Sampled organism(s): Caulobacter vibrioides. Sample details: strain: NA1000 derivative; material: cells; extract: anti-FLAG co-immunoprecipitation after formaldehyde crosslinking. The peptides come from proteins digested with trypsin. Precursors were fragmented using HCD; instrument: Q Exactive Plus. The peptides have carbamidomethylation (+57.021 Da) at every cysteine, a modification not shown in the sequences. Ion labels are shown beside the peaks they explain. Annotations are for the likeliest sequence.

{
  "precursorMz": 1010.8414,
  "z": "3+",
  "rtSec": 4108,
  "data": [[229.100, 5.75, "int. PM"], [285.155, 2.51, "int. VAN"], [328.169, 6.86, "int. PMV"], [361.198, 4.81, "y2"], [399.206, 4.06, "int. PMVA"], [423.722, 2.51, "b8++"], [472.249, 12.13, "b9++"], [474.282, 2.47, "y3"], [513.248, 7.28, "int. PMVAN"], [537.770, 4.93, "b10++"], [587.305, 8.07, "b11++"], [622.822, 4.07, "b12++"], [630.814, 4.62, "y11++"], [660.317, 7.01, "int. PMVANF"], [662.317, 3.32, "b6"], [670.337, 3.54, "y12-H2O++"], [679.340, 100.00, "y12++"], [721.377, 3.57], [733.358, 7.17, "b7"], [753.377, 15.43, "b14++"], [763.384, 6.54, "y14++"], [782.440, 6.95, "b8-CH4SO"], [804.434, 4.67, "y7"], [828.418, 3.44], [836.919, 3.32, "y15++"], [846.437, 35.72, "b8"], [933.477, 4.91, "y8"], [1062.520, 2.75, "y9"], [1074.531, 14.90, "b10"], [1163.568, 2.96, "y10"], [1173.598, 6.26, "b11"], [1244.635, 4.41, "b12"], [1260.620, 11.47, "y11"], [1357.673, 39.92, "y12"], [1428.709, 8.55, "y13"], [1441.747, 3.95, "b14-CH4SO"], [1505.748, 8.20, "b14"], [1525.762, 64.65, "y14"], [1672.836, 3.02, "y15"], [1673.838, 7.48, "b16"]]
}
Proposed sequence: KGM(+15.99)DTLALPMVANFPAPPTEEASTAIWR, probability 99%
Mods: oxidation on M3; Formula: C135H212N34O41S2; Calculated mass: 3029.4991 Da; Bonds covered: 18 of 27; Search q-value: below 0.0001; Order taken from the database: K1-L6, A22-A25, W27-R28